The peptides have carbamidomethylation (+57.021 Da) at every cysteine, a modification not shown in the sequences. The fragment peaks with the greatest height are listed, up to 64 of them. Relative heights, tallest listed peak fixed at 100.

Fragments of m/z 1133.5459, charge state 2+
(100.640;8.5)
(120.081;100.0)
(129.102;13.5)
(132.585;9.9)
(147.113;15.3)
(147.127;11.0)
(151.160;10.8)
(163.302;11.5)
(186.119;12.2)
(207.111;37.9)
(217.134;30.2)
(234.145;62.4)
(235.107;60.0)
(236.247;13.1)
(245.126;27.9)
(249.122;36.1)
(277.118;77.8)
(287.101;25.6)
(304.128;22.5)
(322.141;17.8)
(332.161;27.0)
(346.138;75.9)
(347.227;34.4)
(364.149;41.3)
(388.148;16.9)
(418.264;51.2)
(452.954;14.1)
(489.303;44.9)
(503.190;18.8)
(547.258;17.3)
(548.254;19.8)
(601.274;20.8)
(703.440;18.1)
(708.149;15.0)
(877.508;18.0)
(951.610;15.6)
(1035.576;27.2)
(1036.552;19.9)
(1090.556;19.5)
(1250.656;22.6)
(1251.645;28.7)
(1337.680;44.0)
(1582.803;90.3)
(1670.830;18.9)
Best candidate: FESFSSPFSSQSASSTLAALSK (prob. 0.99)
Modifications: none; Cleavages seen: 12 of 21; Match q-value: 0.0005; Neutral mass: 2265.077 Da
Ion assignments:
* 120.081 = imm F
* 129.102 = y1-H2O
* 147.113 = y1
* 207.111 = int(SF-CO)
* 217.134 = int(PF-CO)
* 234.145 = y2
* 235.107 = int(SF)
* 245.126 = int(PF)
* 249.122 = a2
* 277.118 = b2
* 304.128 = int(SFS-H2O)
* 322.141 = int(SFS)
* 332.161 = int(SPF)
* 346.138 = b3-H2O
* 347.227 = y3
* 364.149 = b3
* 418.264 = y4
* 489.303 = y5
* 703.440 = y7
* 877.508 = y9
* 1035.576 = y11
* 1250.656 = y13
* 1337.680 = y14

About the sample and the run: The digestion used trypsin. These spectra were measured on Orbitrap Fusion Lumos.